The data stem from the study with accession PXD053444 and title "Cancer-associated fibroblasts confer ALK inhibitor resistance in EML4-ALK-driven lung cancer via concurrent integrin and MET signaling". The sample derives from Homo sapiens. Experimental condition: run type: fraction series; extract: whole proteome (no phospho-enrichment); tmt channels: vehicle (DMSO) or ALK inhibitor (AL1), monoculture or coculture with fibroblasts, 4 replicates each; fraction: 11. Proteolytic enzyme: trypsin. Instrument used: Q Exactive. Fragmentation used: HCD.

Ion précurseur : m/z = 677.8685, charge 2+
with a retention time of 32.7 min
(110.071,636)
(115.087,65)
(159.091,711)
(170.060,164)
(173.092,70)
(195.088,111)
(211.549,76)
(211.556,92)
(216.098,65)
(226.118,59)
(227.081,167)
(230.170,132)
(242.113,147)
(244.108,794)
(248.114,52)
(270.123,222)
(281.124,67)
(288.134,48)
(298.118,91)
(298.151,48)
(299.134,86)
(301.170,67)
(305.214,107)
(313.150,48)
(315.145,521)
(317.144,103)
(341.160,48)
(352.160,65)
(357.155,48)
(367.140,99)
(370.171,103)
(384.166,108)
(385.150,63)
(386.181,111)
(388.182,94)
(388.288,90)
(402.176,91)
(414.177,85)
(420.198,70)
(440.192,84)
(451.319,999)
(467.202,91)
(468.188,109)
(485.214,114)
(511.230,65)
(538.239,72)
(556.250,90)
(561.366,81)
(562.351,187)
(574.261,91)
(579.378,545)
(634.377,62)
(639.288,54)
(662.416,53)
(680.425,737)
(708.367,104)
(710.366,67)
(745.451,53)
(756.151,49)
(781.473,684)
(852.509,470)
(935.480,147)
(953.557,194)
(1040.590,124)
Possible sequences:
  WGASTATTQK[TMTpro] - 0.99
PTMs: a TMTpro tag on K10; Formula: C53[13C]7H96N14[15N]2O19; Mass error: +0.8 ppm; Intensity explained: 62%; Backbone bonds with an ion: 8 of 9; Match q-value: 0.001; Protein: Apoptotic chromatin condensation inducer in the nucleus (ACIN1, Q9UKV3); Position in protein: 851-860; Neutral mass: 1353.722 Da; Order taken from the database: W1-G2
Marked peaks: y1 at 451.319; b2 at 244.108; y3 at 680.425; W immonium at 159.091; y4 at 781.473; y2 at 579.378; b3 at 315.145; y5 at 852.509; y6 at 953.557; y2-NH3 at 562.351; y7 at 1040.590; b5-H2O at 485.214; b4-H2O at 384.166; tag ion at 305.214; internal GAST at 317.144; b6 at 574.261; b4 at 402.176; b6-H2O at 556.250; y2-H2O at 561.366; internal TA at 173.092; internal GAS at 216.098; y3-H2O at 662.416